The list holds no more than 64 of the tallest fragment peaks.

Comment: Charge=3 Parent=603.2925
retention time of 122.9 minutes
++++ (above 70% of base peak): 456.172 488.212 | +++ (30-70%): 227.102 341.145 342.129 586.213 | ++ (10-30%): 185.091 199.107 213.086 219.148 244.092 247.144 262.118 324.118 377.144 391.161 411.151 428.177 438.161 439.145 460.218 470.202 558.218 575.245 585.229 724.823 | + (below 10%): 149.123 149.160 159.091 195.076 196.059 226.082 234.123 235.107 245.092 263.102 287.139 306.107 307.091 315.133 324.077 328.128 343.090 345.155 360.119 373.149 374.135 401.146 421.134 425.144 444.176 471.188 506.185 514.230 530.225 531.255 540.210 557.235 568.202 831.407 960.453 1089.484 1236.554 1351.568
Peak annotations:
831.407 y7
960.453 y8
1089.484 y9
1236.554 y10
1351.568 y11
724.823 y12 2+
247.144 b2
219.148 a2
Proposed sequence: FVIPDFEEFTGHVDR
Certainty: probable, 90%
Mods: none; Elemental formula: C84H118N20O25; Calculated monoisotopic mass: 1806.8577 Da; Intensity explained: 6%; Bond coverage: 7 of 14; Protein: Glutaminase liver isoform, mitochondrial (GLS2, Q9UI32); Protein positions: 152-166; Taxon: Homo sapiens; Observed mass: 1806.856 Da

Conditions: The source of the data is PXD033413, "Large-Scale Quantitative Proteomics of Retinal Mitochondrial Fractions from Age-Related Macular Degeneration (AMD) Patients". The specimen is from Homo sapiens. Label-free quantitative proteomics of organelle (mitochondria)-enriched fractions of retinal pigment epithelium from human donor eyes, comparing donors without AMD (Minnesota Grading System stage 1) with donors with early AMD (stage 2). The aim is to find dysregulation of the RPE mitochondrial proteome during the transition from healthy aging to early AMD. Digest: trypsin. Measured on Orbitrap Fusion Lumos.